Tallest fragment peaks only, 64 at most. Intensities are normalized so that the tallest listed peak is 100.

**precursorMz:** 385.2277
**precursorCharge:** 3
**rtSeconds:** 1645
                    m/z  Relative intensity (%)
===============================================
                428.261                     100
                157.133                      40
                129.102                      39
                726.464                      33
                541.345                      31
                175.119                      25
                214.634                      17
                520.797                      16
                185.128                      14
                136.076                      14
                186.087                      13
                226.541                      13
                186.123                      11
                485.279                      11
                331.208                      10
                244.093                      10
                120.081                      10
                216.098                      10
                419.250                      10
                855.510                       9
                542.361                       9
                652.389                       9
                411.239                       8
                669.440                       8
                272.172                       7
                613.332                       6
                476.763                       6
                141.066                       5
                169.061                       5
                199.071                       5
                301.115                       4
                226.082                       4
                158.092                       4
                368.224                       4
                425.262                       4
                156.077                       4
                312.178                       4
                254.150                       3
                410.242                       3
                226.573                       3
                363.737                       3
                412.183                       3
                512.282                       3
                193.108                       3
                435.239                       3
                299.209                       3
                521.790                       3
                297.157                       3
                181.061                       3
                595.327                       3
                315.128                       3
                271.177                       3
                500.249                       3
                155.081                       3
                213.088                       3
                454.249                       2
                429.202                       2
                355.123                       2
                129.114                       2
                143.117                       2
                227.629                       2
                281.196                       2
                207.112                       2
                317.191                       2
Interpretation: LANEGKLPGVR
Probability: 0.99
Monoisotopic mass: 1152.6615 Da | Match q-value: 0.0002 | Taxon: Fervidobacterium changbaicum | Precursor neutral mass: 1152.661 Da | Stretches of unproven order: G9-V10
Annotated peaks: imm. R (129.114) | PG internal (155.081) | a2 (157.133) | y1-17 (158.092) | y1 (175.119) | b2 (185.128) | AN internal (186.087) | GK internal (186.123) | y4(2+) (214.634) | NE-28 internal (216.098) | NE-18 internal (226.082) | NE internal (244.093) | PGV internal (254.150) | y5(2+) (271.177) | GKL internal (299.209) | NEG internal (301.115) | ANE internal (315.128) | y3 (331.208) | y7(2+) (363.737) | y4-17 (411.239) | y8-18(2+) (419.250) | y4 (428.261) | y9-17(2+) (476.763) | y9(2+) (485.279) | y10-17(2+) (512.282) | y10(2+) (520.797) | y5 (541.345) | b6-18 (595.327) | b6 (613.332) | y6 (669.440) | y7 (726.464) | y8 (855.510)

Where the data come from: This sample is of Fervidobacterium changbaicum origin. Recorded for this sample: strain: CBS-1; genome: CP026721. Protease for the digest: trypsin. Instrument: Orbitrap Exploris 480.